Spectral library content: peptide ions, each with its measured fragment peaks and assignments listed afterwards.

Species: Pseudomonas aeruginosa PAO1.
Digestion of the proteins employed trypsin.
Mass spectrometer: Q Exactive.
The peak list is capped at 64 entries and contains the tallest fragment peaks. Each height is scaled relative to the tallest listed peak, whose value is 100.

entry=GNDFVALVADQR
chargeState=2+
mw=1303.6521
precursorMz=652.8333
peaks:
- (155.044,3) "b2-NH3+"
- (157.133,5) "int AL-CO"
- (158.093,4) "y1-NH3+"
- (169.133,5)
- (172.071,17) "b2+"
- (175.119,22) "y1+"
- (185.128,4) "int AL"
- (198.087,4)
- (219.149,8)
- (226.118,2)
- (230.076,5) "int ND"
- (235.107,8) "int DF-CO"
- (257.124,6)
- (262.084,6)
- (263.101,7) "int DF"
- (269.087,7) "b3-H2O+"
- (269.123,2)
- (270.070,10) "b3-NH3+"
- (272.171,31)
- (284.196,5) "int VAL"
- (285.166,2) "y2-H2O+"
- (286.151,9) "y2-NH3+"
- (287.098,47) "b3+"
- (303.177,89) "y2+"
- (341.145,7)
- (345.212,6)
- (362.170,3) "int DFV"
- (371.134,8)
- (388.160,2)
- (389.145,22)
- (401.175,2) "y3-NH3+"
- (406.171,13) "a4+"
- (417.139,11) "b4-NH3+"
- (418.201,8) "y3+"
- (434.166,7) "b4+"
- (460.180,2)
- (488.211,6)
- (489.242,23) "y4+"
- (505.241,2)
- (516.210,4) "b5-NH3+"
- (518.305,7)
- (530.272,3)
- (557.276,2)
- (587.247,5) "b6-NH3+"
- (588.310,31) "y5+"
- (620.314,2)
- (679.327,3)
- (701.392,28) "y6+"
- (718.424,6)
- (744.434,3)
- (772.429,100) "y7+"
- (800.888,7)
- (826.383,7)
- (830.407,6)
- (833.451,6)
- (850.431,5)
- (854.388,2)
- (871.497,39) "y8+"
- (939.477,2)
- (973.529,3)
- (1018.561,10) "y9+"
- (1031.554,4)
- (1133.604,5)
- (1134.590,3)
$$$$
Match probability: 98%

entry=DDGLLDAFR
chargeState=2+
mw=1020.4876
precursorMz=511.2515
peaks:
- (175.118,47) "y1+"
- (185.056,43)
- (203.066,21) "a2+"
- (231.061,80) "b2+"
- (288.082,100) "b3+"
- (301.190,13)
- (305.161,11) "y2-NH3+"
- (337.149,17)
- (355.160,12)
- (393.223,93) "y3+"
- (426.831,12)
- (481.018,14)
- (482.819,23)
- (508.250,79) "y4+"
- (621.334,91) "y5+"
- (734.413,14) "y6+"
- (791.433,39) "y7+"
$$$$
Match probability: 99%